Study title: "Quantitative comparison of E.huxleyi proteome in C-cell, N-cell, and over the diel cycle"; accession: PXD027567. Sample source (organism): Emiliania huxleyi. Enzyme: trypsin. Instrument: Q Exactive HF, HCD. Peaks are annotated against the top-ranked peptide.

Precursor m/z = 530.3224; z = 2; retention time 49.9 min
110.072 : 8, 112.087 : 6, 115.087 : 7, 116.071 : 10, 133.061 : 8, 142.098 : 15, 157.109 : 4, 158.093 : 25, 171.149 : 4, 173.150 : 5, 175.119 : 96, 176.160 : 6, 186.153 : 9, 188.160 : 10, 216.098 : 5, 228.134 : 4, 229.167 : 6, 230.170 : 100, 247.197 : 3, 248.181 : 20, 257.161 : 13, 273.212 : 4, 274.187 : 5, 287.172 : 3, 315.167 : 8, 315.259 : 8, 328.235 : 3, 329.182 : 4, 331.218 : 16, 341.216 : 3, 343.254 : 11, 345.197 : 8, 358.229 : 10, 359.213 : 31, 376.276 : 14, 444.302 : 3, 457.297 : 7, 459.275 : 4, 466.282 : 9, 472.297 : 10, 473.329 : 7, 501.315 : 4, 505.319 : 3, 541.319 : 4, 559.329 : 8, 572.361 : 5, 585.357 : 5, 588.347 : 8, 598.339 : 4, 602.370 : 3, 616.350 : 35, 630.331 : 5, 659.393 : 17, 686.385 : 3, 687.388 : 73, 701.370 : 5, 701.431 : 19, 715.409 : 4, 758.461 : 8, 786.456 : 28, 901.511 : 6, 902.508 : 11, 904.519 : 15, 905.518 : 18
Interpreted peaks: 175.119 = y1+, 274.187 = y2+, 501.315 = y5+, 588.347 = y6+, 701.431 = y7+, 359.213 = b1+, 472.297 = b2+, 559.329 = b3+, 616.350 = b4+, 687.388 = b5+, 786.456 = b6+, 157.109 = y1-H2O+, 158.093 = y1-NH3+, 257.161 = y2-NH3+, 541.319 = b3-H2O+, 598.339 = b4-H2O+, 331.218 = a1+, 444.302 = a2+, 659.393 = a5+, 758.461 = a6+, 216.098 = SGA internal, 228.134 = GAV internal, 315.167 = SGAV internal, 329.182 = LSGA internal, 112.087 = immonium R-NH3, 230.170 = cleaved tag
Match: (tmt)-ELSGAVVR (confidence 0.99)
PTMs: a TMT 6/10/11-plex tag on the N-terminus
Chemical formula: C43[13C]4H83N12[15N]O14
Calculated mass: 1058.6287 Da
Protein match: Tyrosinase copper-binding domain-containing protein (EMIHUDRAFT_197311, R1E1C7)
Protein positions: 133-140
Residues whose order the peaks leave open: none